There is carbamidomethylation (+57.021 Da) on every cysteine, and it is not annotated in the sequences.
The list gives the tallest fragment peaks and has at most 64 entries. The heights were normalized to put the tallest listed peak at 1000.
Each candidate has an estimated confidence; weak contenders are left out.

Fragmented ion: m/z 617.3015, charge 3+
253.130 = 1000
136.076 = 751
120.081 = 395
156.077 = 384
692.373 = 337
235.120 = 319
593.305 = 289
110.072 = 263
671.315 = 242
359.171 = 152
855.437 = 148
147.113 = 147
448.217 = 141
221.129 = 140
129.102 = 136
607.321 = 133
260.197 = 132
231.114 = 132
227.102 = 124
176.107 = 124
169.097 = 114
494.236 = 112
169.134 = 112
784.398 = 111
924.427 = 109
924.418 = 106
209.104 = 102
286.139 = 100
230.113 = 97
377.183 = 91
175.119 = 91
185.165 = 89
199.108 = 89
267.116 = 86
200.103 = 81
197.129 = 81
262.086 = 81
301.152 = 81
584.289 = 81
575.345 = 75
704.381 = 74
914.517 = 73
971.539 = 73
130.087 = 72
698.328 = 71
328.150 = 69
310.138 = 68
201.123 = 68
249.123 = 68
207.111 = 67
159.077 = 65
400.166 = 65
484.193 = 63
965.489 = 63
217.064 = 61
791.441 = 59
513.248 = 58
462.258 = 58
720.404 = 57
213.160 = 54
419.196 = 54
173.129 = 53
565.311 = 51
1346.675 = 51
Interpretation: HAVGEVVYAPETLCAPH (99%)
Modified residues: only the fixed ones
Calculated mass: 1848.8829 Da
Precursor error: -0.1 ppm
Intensity explained: 51%
Bonds covered: 10 of 16
Protein's organism: Spodoptera frugiperda
Order taken from the database: H1-A2, V3-E5, P10-E11, T12-L13, C14-A15
Peak labels: 110.072 imm(H), 136.076 imm(Y), 156.077 y1, 169.097 int(AP), 199.108 int(PE-CO), 209.104 b2, 227.102 int(PE), 235.120 y2-H2O, 253.130 y2, 286.139 int(VGE), 310.138 int(PET-H2O), 328.150 int(PET), 484.193 y4, 494.236 b5, 565.311 a6, 593.305 b6, 692.373 b7, 698.328 y6, 855.437 b8, 924.427 y8

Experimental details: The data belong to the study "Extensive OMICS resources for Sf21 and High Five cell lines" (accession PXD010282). The study covers Spodoptera frugiperda and Trichoplusia ni. The sample: strain: Sf21; material: cells; extract: tryptic peptides, high pH reversed-phase prefractionated; method: MaxQuant Andromeda peak list, HCD FTMS. The peptides result from digestion with trypsin. Fragment peaks have been charge-reduced to 1+ wherever their charge could be determined.